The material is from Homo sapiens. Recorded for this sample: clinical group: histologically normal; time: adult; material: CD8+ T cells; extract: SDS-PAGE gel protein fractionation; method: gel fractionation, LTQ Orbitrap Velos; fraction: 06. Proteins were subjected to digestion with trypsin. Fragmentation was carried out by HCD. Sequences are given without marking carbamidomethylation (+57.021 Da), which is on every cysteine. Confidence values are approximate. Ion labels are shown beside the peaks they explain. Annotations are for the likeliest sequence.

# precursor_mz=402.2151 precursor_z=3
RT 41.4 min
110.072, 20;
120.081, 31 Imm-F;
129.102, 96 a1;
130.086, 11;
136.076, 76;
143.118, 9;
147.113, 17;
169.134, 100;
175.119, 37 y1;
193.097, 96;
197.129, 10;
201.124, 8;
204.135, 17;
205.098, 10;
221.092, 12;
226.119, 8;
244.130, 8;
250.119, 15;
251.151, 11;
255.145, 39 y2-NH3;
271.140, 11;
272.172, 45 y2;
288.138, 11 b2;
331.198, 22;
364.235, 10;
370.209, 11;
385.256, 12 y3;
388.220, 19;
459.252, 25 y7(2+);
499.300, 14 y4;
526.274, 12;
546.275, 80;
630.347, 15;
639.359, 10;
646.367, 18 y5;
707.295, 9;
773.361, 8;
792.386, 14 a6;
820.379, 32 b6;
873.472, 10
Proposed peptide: [+43.0058]-IMDRFNLPR
Certainty: confident
Modifications: carbamylation on the N-terminus
Chemical formula: C52H85N17O14S
Error: +4.3 ppm
Matched intensity: 37%
Precursor neutral mass: 1203.623 Da
Residues whose order the peaks leave open: I1-M2, D3-R4